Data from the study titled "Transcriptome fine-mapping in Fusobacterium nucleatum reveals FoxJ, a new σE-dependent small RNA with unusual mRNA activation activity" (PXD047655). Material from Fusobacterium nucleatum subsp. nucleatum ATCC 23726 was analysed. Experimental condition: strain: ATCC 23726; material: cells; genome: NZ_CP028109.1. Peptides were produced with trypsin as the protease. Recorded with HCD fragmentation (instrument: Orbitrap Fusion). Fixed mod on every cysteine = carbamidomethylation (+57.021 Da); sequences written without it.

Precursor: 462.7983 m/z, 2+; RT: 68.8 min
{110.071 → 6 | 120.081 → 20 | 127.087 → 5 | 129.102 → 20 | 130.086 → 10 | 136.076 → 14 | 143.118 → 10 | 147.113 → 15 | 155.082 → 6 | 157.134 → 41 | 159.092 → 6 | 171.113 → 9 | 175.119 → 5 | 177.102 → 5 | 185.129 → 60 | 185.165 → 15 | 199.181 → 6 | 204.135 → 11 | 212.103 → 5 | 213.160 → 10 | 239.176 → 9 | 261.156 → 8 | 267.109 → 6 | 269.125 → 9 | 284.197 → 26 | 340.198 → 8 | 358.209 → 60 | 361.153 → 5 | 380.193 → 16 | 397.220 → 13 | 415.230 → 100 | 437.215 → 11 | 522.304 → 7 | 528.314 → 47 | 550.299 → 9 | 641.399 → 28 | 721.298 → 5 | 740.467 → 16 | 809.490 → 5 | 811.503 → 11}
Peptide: IAVLIGPGGK
Probability: 0.99
Formula: C43H77N11O11
Monoisotopic mass: 923.5804 Da
Error: +1.8 ppm
Bonds covered: 9 of 9
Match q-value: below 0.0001
Organism: Fusobacterium nucleatum
Observed mass: 923.582 Da
Residues whose order the peaks leave open: none
Matched peaks:
{110.071 → 6 [?] | 120.081 → 20 [?] | 127.087 → 5 [internal GP-CO] | 129.102 → 20 [y1-H2O] | 130.086 → 10 [y1-NH3] | 136.076 → 14 [?] | 143.118 → 10 [internal AV-CO] | 147.113 → 15 [y1] | 155.082 → 6 [internal GP] | 157.134 → 41 [a2] | 159.092 → 6 [?] | 171.113 → 9 [internal AV] | 175.119 → 5 [?] | 177.102 → 5 [?] | 185.129 → 60 [b2] | 185.165 → 15 [internal VL-CO] | 199.181 → 6 [?] | 204.135 → 11 [y2] | 212.103 → 5 [internal GPG] | 213.160 → 10 [internal VL] | 239.176 → 9 [?] | 261.156 → 8 [y3] | 267.109 → 6 [?] | 269.125 → 9 [internal GPGG] | 284.197 → 26 [b3] | 340.198 → 8 [y4-H2O] | 358.209 → 60 [y4] | 361.153 → 5 [?] | 380.193 → 16 [?] | 397.220 → 13 [?] | 415.230 → 100 [y5] | 437.215 → 11 [?] | 522.304 → 7 [?] | 528.314 → 47 [y6] | 550.299 → 9 [?] | 641.399 → 28 [y7] | 721.298 → 5 [?] | 740.467 → 16 [y8] | 809.490 → 5 [?] | 811.503 → 11 [y9]}